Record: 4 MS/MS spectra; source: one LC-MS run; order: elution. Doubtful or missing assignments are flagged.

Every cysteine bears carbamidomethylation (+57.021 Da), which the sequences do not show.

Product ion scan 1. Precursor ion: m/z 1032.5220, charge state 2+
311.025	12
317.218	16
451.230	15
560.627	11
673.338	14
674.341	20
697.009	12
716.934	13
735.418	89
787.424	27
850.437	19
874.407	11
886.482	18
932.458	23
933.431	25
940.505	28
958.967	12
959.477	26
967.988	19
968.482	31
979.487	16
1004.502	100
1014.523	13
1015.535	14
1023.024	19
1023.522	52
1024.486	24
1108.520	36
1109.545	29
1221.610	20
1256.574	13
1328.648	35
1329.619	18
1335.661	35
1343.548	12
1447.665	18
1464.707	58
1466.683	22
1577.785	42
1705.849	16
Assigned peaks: none
Peptide: none found

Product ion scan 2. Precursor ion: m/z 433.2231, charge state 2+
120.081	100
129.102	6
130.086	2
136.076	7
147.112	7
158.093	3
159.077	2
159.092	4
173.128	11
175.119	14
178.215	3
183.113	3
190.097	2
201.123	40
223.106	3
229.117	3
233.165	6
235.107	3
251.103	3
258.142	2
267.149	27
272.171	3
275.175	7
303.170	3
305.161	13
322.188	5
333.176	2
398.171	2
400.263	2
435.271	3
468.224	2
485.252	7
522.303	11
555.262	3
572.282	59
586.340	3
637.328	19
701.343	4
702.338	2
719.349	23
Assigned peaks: 175.119 -> y1, 322.188 -> y2, 435.271 -> y3, 522.303 -> y4, 637.328 -> y5, 229.117 -> b2, 158.093 -> y1-NH3, 305.161 -> y2-NH3, 201.123 -> a2, 120.081 -> F immonium
Peptide: DLDSIFR
How sure: good
Formula: C38H60N10O13
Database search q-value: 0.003

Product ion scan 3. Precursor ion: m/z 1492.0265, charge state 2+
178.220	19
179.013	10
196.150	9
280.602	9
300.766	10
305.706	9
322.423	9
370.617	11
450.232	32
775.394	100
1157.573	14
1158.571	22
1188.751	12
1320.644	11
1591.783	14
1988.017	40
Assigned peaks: none
Peptide: unassigned

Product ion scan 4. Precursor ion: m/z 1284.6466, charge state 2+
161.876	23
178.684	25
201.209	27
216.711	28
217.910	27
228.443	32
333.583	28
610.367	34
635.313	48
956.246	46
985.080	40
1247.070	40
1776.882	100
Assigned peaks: 635.313 -> y5, 1776.882 -> y14
Peptide: FPSSFLLPDNWQLQFIPSEFR
How sure: tentative

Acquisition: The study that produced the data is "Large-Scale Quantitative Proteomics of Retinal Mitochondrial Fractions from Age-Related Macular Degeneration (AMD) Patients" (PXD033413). Organism of origin: Homo sapiens. Sample details: material: retinal pigment epithelium, organelle-enriched fraction; clinical group: early AMD (Minnesota Grading System stage 2). The protease used was trypsin. The spectra were recorded on Orbitrap Fusion Lumos.